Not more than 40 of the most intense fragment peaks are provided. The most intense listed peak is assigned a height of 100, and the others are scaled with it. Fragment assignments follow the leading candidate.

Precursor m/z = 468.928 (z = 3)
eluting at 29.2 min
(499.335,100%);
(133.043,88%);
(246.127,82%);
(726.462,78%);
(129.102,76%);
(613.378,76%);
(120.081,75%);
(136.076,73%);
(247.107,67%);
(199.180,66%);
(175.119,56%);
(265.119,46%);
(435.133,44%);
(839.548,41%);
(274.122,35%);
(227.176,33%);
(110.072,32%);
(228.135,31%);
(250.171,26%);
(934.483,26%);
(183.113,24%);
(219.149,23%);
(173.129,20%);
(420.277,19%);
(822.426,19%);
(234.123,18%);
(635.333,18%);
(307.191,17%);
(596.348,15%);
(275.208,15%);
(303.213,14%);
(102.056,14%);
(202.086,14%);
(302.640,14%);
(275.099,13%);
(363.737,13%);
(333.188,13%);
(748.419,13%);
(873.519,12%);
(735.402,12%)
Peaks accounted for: 102.056 a1, 133.043 immonium C(cam), 136.076 immonium Y, 175.119 y1, 199.180 int II-28, 227.176 int II, 228.135 int LN, 246.127 int C[Carbamidomethyl]I-28, 250.171 y4^2, 265.119 a2, 274.122 int C[Carbamidomethyl]I, 275.099 b2-18, 303.213 y2, 307.191 y5^2, 363.737 y6^2, 420.277 y7^2, 435.133 b3-18, 499.335 y4, 596.348 y5-17, 613.378 y5, 726.462 y6, 839.548 y7
Rank 1: EYC[Carbamidomethyl]IILNPVKR
Probability correct: 99%
Elemental formula: C63H105N17O17S | Monoisotopic mass: 1403.7595 Da | Backbone bonds with an ion: 6 of 10 | Order not shown by the fragments: E1-I4, P8-V9

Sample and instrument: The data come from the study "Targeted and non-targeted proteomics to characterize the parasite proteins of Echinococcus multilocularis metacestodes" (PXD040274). The origin of the sample is Echinococcus multilocularis. Sample conditions: material: metacestode vesicle tissue; method: nanoLC C18, Q Exactive, data-dependent label-free. Protease for the digest: trypsin. Fragmentation method: HCD.